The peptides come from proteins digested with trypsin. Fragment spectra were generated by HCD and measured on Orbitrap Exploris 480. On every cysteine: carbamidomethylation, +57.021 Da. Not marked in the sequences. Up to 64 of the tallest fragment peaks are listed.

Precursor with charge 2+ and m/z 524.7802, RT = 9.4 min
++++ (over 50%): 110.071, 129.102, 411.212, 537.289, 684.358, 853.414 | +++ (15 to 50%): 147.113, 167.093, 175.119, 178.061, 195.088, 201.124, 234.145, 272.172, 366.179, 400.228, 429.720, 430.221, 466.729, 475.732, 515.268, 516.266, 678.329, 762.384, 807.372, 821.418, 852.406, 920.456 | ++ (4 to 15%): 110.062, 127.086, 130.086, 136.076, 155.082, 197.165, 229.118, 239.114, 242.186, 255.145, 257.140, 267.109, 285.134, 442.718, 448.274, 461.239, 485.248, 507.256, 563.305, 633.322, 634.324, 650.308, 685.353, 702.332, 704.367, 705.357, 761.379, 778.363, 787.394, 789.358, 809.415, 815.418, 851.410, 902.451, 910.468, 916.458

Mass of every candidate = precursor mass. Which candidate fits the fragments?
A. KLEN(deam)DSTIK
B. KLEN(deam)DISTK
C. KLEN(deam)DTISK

C (KLEN(deam)DTISK).

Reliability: firm
Peak identities:
- 129.102: y1-H2O
- 130.086: y1-NH3
- 147.113: y1
- 234.145: y2
- 242.186: b2
- 442.718: b8-H2O^2
- 448.274: y4
- 516.266: precursor-NH3^2
- 563.305: y5
- 678.329: y6
- 702.332: b6
- 789.358: y7-H2O
- 807.372: y7
- 815.418: b7
- 902.451: b8
- 920.456: y8